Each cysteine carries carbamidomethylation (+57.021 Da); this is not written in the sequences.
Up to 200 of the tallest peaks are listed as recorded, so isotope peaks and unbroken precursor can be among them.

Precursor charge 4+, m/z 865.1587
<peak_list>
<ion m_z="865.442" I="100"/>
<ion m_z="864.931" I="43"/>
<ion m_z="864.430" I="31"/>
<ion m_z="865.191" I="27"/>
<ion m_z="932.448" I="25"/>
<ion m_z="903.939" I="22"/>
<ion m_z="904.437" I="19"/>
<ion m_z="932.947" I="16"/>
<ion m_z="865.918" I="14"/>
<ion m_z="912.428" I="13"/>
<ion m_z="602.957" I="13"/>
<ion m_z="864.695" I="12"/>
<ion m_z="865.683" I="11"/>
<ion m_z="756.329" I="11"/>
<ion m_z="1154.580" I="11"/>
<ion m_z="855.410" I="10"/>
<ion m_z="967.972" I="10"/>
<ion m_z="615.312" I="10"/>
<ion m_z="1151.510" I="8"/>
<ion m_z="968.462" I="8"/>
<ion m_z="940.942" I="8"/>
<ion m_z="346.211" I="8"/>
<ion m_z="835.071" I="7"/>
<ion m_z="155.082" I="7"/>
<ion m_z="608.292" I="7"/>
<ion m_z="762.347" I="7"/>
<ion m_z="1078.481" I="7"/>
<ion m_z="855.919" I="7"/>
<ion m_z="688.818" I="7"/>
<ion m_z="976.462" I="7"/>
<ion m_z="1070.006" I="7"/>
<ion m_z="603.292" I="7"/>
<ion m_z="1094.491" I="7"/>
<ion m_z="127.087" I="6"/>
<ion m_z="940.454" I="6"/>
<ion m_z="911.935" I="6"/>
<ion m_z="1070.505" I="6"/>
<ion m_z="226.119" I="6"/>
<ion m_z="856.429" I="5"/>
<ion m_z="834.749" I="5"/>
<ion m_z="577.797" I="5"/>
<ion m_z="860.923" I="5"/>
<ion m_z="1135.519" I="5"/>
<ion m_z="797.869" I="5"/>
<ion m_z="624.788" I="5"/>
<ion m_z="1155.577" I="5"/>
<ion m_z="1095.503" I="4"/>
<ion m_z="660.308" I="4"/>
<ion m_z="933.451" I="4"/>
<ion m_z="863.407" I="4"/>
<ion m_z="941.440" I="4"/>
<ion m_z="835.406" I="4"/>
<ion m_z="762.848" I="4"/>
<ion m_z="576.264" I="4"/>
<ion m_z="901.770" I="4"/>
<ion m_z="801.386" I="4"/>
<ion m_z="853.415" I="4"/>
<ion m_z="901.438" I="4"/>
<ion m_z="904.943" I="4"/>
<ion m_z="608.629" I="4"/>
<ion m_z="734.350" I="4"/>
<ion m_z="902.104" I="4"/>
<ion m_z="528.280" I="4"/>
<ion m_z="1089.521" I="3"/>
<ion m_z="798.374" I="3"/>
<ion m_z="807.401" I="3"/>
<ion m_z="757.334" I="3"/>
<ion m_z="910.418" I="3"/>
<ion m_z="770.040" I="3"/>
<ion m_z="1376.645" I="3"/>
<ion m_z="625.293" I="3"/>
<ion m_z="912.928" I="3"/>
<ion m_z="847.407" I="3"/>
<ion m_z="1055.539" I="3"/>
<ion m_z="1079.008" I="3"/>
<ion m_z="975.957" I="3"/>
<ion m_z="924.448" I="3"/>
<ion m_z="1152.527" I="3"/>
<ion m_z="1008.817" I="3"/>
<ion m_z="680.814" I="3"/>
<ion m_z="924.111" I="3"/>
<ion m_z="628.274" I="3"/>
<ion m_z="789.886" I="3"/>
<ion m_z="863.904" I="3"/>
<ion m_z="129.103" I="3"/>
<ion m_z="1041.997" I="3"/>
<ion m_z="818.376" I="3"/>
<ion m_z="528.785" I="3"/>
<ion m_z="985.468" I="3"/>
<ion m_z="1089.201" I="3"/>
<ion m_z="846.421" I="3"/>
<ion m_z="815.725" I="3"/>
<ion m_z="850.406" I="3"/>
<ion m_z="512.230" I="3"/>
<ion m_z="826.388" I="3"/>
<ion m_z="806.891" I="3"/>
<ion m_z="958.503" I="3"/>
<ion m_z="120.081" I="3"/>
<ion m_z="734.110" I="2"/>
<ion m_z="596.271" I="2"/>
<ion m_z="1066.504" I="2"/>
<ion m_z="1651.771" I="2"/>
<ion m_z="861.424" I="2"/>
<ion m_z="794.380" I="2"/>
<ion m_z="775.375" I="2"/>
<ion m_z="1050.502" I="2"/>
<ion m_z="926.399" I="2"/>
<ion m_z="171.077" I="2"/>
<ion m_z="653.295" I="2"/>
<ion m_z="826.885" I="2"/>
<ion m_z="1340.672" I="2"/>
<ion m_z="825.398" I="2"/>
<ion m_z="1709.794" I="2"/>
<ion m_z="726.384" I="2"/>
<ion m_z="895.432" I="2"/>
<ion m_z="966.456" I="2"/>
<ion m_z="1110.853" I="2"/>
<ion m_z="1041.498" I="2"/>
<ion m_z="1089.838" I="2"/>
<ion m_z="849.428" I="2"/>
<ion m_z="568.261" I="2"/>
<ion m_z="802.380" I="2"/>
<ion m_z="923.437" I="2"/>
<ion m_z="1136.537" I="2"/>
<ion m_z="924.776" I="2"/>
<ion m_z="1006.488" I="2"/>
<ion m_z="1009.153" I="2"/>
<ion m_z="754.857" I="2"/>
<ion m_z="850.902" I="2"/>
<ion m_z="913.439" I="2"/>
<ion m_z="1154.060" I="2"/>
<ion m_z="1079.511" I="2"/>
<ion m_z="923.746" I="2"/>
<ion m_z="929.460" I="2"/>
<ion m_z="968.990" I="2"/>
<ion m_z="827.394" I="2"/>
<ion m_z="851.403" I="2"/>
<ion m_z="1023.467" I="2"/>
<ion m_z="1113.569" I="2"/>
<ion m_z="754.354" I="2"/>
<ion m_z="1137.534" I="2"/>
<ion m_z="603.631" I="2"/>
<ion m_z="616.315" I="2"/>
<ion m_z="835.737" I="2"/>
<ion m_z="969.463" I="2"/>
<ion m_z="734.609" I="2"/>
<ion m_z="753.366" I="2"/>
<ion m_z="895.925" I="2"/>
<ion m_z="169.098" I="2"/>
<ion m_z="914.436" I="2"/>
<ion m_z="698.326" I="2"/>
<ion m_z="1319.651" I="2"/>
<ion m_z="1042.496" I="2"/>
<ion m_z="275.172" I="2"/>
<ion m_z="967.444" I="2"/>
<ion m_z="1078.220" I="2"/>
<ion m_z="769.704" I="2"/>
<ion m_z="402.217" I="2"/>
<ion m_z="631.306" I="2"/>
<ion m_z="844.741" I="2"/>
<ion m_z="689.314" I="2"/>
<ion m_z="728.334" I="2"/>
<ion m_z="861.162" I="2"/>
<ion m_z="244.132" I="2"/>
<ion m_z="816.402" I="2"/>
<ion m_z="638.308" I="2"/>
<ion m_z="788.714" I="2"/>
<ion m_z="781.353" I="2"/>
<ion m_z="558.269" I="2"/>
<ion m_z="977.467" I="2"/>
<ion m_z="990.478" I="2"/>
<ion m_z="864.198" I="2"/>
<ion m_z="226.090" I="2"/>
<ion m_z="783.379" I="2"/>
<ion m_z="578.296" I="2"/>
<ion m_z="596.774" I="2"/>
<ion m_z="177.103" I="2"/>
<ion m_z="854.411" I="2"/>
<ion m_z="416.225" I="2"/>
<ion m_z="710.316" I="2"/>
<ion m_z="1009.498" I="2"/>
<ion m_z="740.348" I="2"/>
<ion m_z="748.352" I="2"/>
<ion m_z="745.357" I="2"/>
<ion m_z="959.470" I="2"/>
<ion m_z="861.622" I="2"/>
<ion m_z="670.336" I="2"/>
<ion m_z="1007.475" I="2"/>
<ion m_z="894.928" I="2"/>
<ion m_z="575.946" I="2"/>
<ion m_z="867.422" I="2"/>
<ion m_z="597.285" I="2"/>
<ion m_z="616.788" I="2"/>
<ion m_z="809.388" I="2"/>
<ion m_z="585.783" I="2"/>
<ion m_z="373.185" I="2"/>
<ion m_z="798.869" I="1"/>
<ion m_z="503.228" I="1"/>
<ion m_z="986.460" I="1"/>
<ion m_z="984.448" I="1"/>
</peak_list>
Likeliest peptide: GAP[Oxidation]GDRGEP[Oxidation]GPAGPAGFAGPPGTDGQPGAKGEPGDAGAK
Confidence: doubtful, 35%
Other candidates: something unlisted - leaning, 65%
Matched peaks: imm F = 120.081, GP-CO internal = 127.087, y1-H2O = 129.103, GP internal = 155.082, PA internal = 169.098, P[Oxidation]G internal = 171.077, QP internal = 226.119, y3 = 275.172, y4 = 346.211, b11-H2O++ = 503.228, b11++ = 512.230, b13++ = 576.264, y13++ = 577.797, y13++ M+1 = 578.296, y20+++ = 602.957, y20+++ M+1 = 603.292, y20+++ M+2 = 603.631, y7 = 615.312, y7 M+1 = 616.315, b14++ = 624.788, b14++ M+1 = 625.293, P[Oxidation]GDRGE internal = 628.274, b15++ = 660.308, y15++ = 670.336, b16++ = 688.818, b16++ M+1 = 689.314, a8 = 728.334, b8 = 756.329, b8 M+1 = 757.334, b17++ = 762.347, b17++ M+1 = 762.848, y26+++ = 769.704, y26+++ M+1 = 770.040, y9-H2O = 783.379, y27+++ = 788.714, b18++ = 797.869, b18++ M+1 = 798.374, b18++ M+2 = 798.869, y9 = 801.386, y18++ = 806.891, b19++ = 826.388, b19++ M+1 = 826.885, b19++ M+2 = 827.394, y29+++ = 844.741, y19-H2O++ = 846.421, y38++++ = 850.902, y19++ = 855.410, y19++ M+1 = 855.919, y20-H2O++ = 894.928, y20-NH3++ = 895.432, y31+++ = 901.438, y31+++ M+1 = 901.770, y31+++ M+2 = 902.104, y20++ = 903.939, y20++ M+1 = 904.437, y20++ M+2 = 904.943, y10-NH3 = 912.428, y10-NH3 M+1 = 913.439, y10-NH3 M+2 = 914.436, b21++ = 923.437, b10 = 926.399, y10 = 929.460, y21++ = 932.448, y21++ M+1 = 932.947, y21++ M+2 = 933.451, y22-NH3++ = 959.470, y22++ = 967.972, b11 = 1023.467, y23++ = 1041.498, y23++ M+1 = 1041.997, y23++ M+2 = 1042.496, a12 = 1066.504, y24++ = 1070.006, y24++ M+1 = 1070.505, b12 = 1094.491, b12 M+1 = 1095.503, b13 = 1151.510, b26++ = 1152.527, y26++ = 1154.060, y13 = 1154.580, y13 M+1 = 1155.577, b16 = 1376.645, b19 = 1651.771, y19 = 1709.794

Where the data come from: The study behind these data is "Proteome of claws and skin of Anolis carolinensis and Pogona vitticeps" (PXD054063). Species listed for the study: Anolis carolinensis and Pogona vitticeps. Conditions of this sample: material: back skin. Protease used: trypsin. Mass spectrometer: Orbitrap Exploris 480. Fragmentation method: HCD.